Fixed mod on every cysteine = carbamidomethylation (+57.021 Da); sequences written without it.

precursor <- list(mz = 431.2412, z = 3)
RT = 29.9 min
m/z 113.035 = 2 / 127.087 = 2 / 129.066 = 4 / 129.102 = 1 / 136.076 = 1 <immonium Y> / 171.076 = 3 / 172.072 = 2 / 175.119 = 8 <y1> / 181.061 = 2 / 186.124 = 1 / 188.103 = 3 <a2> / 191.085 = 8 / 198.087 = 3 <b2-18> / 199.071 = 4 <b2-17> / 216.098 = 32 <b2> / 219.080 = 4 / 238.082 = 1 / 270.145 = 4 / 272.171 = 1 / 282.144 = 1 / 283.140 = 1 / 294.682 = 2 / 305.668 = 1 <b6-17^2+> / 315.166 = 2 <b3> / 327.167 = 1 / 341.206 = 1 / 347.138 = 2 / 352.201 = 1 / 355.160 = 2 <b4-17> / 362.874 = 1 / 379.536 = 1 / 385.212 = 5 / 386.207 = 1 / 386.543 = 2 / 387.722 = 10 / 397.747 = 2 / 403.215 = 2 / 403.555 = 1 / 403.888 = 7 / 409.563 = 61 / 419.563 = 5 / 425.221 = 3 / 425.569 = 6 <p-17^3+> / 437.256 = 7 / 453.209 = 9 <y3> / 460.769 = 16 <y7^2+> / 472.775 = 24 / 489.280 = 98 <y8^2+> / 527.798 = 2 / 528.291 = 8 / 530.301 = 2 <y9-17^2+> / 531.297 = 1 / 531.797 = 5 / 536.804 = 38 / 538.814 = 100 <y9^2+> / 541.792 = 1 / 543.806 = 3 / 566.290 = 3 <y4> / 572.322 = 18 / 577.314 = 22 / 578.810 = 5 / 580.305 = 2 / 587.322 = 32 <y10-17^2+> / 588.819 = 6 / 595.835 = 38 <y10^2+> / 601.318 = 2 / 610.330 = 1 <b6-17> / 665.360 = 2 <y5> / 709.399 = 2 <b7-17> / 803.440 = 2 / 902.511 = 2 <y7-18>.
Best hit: TNVGVRVLYDR
Confidence: confident, 99%
Mods: none; Elemental formula: C56H94N18O17; Calculated monoisotopic mass: 1290.7044 Da; Matched intensity: 55%; Bond coverage: 8 of 10; Order not shown by the fragments: V5-R6, Y9-D10

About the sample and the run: The sample: run type: standard. For these spectra the fragmentation method was HCD. No biological sample was used; the peptides were synthesised.